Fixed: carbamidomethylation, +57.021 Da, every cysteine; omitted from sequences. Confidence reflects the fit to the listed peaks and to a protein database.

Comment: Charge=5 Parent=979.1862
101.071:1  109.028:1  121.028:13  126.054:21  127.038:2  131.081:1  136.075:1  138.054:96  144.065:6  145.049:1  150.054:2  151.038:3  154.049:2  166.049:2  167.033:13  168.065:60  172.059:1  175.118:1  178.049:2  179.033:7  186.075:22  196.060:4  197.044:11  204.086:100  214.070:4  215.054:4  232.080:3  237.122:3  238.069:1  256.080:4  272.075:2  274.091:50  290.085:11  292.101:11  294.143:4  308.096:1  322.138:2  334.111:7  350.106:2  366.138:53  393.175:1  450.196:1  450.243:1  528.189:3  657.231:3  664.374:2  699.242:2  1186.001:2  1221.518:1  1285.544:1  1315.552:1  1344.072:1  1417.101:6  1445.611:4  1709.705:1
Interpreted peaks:
175.118	y1
450.243	y3
664.374	y5
393.175	b3
237.122	a2
138.054	HexNAc fragment
144.065	HexNAc fragment
168.065	HexNAc-2H2O
186.075	HexNAc-H2O
204.086	HexNAc
274.091	NeuAc-H2O
290.085	NeuGc-H2O
292.101	NeuAc
308.096	NeuGc
366.138	HexHexNAc
528.189	Hex2HexNAc
657.231	HexHexNAcNeuAc
1315.552	Y0^2
1417.101	Y1^2
322.138	int(ASY)
450.196	int(YQAS)
101.071	immonium Q
136.075	immonium Y
Top candidate: TYQASYFYCDAN(HexNAc5Hex4NeuAc1NeuGc1)HTEDTIQFR (90%)
Formula: C202H299N37O101S; Calculated mass: 4890.9119 Da; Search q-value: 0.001; From protein: Lipocalin/cytosolic fatty-acid binding domain-containing protein (LOC100050100, A0A9L0RPN5); Position in protein: 61-81; Taxon: Equus caballus; Neutral mass: 4890.895 Da; Residues whose order the peaks leave open: T1-Q3, A4-D16, T17-I18, Q19-F20

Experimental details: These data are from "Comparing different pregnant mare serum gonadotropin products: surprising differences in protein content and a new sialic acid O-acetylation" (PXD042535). The biological source of the sample is Equus caballus. 50 µg of each product digested by modified FASP (3K MWCO filter, DTT reduction, iodoacetamide alkylation) with trypsin or GluC for 16 h, C18 ZipTip desalting; LC-MS/MS on Q Exactive. Experimental condition: material: pregnant mare serum gonadotropin product; product: company A. The digestion used trypsin. MS/MS acquired on Q Exactive.